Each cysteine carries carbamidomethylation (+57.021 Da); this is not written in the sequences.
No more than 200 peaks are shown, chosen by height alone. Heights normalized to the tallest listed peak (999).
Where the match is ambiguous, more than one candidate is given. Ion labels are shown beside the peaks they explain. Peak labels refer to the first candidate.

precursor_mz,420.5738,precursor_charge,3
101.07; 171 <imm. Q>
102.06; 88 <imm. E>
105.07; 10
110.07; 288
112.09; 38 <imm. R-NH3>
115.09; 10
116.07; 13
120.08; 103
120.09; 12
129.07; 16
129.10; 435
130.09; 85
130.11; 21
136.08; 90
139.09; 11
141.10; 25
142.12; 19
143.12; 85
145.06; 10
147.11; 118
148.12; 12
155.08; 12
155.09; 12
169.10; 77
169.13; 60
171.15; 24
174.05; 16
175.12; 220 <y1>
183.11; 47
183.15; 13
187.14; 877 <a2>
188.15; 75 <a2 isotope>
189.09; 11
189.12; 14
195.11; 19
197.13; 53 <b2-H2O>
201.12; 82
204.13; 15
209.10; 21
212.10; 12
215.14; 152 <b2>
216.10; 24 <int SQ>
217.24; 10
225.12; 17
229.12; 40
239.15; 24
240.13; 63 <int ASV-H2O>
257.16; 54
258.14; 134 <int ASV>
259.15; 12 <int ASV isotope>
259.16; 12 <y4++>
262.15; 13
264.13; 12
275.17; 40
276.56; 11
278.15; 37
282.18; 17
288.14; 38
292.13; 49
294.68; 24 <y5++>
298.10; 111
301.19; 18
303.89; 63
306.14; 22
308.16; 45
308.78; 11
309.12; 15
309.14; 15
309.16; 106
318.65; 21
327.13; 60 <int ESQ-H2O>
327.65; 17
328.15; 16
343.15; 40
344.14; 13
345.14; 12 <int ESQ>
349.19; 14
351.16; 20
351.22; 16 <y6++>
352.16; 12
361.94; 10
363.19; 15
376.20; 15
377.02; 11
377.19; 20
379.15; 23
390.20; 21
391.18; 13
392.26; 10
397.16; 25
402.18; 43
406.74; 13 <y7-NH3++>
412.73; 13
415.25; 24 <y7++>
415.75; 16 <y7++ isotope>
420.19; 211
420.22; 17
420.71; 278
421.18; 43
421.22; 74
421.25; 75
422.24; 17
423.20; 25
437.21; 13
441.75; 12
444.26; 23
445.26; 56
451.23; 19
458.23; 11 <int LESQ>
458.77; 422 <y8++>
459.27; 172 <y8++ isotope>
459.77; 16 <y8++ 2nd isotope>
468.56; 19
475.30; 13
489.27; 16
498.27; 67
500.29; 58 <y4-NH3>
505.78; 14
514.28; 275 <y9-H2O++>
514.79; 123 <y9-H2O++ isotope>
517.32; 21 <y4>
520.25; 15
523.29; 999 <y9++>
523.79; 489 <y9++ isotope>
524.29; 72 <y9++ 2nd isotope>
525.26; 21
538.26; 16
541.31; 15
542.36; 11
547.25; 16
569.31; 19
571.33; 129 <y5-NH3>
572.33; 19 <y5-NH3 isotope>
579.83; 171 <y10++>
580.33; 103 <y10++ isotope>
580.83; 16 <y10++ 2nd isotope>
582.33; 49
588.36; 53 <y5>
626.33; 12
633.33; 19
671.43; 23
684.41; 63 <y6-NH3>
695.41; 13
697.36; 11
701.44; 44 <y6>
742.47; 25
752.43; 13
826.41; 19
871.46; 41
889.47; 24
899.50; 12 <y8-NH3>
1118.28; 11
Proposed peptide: TLESQLASVRR - firm, 99%
Chemical formula: C52H94N18O18
Calculated monoisotopic mass: 1258.6993 Da
Precursor error: +0.2 ppm
Share of listed intensity explained: 55%
Bonds covered: 8 of 10
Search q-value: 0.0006
Neutral mass: 1258.700 Da
Residues the ladder does not order: S8-R10

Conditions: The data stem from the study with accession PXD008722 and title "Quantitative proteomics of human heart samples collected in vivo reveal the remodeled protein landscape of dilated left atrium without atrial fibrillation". The material is from Homo sapiens. Experimental condition: material: right atrium biopsy; clinical group: mitral valve regurgitation; fraction: 2. Enzyme used for proteolysis: trypsin. Run on Q Exactive, fragmented with HCD.